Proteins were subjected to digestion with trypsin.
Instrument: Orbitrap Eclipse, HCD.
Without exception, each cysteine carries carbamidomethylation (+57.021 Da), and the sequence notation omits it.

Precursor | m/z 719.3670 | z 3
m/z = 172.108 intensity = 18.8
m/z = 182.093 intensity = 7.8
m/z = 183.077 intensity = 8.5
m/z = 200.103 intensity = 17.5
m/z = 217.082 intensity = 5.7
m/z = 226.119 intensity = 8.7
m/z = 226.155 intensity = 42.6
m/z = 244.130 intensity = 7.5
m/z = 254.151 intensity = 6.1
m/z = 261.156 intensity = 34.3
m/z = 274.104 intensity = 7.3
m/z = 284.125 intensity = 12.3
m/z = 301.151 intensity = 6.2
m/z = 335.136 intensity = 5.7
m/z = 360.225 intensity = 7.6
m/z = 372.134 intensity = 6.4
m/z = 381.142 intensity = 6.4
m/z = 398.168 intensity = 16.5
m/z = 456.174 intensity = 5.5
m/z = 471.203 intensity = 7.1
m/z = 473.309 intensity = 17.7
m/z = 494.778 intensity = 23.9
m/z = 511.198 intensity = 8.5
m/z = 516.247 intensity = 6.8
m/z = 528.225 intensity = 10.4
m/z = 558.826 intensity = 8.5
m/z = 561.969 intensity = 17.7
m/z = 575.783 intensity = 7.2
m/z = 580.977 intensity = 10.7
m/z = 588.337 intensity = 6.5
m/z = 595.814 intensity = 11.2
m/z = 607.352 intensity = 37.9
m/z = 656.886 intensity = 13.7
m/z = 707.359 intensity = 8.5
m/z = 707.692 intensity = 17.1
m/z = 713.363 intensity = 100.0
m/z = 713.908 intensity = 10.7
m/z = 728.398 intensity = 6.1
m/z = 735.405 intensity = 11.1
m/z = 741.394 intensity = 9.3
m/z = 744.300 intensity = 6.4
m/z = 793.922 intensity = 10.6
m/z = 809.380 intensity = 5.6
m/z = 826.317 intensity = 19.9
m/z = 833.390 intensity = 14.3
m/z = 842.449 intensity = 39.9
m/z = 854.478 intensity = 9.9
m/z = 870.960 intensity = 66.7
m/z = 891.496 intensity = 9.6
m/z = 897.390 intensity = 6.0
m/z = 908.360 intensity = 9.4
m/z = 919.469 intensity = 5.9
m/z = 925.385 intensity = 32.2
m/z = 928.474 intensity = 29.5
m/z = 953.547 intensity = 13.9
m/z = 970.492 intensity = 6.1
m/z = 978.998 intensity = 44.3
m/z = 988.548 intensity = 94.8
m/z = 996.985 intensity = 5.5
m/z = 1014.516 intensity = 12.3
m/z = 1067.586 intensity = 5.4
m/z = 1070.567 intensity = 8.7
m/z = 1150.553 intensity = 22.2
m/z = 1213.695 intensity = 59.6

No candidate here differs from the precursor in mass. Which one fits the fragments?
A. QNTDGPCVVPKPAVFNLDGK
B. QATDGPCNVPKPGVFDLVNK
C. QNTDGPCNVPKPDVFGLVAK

Option B, QATDGPCNVPKPGVFDLVNK.

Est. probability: 0.99
Annotation:
172.108  a2
182.093  b2-H2O
183.077  b2-NH3
200.103  b2
217.082  internal-TD
226.155  internal-PK
244.130  y2-NH3
254.151  internal-PGV
261.156  y2
274.104  internal-TDG
284.125  b3-NH3
301.151  b3
360.225  y3
372.134  internal-PCN
398.168  b4-H2O
456.174  b5-NH3
471.203  internal-PCNV
473.309  y4
494.778  y9^2+
516.247  internal-PGVFD
558.826  y10^2+
588.337  y5
607.352  y11^2+
656.886  y12^2+
713.363  p-H2O^3+
713.908  y13^2+
735.405  y6
793.922  y14^2+
826.317  b8-H2O
833.390  b16-H2O^2+
842.449  y15^2+
870.960  y16^2+
891.496  y8
919.469  y17-H2O^2+
925.385  b9-H2O
928.474  y17^2+
970.492  y18-NH3^2+
978.998  y18^2+
988.548  y9
996.985  b19-NH3^2+
1014.516  y19^2+
1213.695  y11